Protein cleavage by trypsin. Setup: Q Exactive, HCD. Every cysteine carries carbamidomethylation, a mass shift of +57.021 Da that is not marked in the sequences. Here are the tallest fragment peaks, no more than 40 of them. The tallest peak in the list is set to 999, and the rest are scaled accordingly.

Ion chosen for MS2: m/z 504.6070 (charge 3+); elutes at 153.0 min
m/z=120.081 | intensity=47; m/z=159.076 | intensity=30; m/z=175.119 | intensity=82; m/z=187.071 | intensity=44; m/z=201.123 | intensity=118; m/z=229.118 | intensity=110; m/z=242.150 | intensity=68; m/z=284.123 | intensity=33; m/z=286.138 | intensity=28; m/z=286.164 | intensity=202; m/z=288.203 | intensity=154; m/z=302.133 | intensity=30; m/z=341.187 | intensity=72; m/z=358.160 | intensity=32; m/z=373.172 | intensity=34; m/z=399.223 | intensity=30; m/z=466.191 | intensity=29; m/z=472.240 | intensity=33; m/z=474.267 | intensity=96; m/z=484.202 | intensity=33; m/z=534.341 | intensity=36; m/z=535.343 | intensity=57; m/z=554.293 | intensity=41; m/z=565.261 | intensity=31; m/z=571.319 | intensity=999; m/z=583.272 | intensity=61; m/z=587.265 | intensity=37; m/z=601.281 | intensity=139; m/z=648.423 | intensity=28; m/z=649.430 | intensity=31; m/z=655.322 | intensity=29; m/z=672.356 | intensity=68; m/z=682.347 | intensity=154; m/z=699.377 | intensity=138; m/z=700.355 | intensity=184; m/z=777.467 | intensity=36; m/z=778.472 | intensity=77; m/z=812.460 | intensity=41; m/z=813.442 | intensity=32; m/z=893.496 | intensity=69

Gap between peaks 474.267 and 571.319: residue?
The distance between the peaks is 97.052, which fits the residue mass of proline (P), 97.053.

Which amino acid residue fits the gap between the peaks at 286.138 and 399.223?
Delta = 113.085; match: leucine or isoleucine (L/I) (residue mass 113.084).

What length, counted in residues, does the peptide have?
14 amino acid residues.

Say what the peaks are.
internal EG-CO	159.076
y1	175.119
internal EG	187.071
a2	201.123
b2	229.118
internal LQ	242.150
internal PGE	284.123
b3	286.138
y5²⁺	286.164
y2	288.203
internal SDV	302.133
y6-H2O²⁺	341.187
internal GLSD	373.172
b4	399.223
y4	474.267
y5-NH3	554.293
y5	571.319
b6-H2O	583.272
b6	601.281
a7	672.356
y6	699.377
b7	700.355
y7	812.460

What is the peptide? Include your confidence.
- VEGLSDVLQPGEIR, 0.99

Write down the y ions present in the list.
y1, y2, y4, y5, y6 and y7.

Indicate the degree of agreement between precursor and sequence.
Error in ppm: 0.0 (calculated m/z 504.6070).

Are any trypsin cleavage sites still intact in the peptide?
It has none.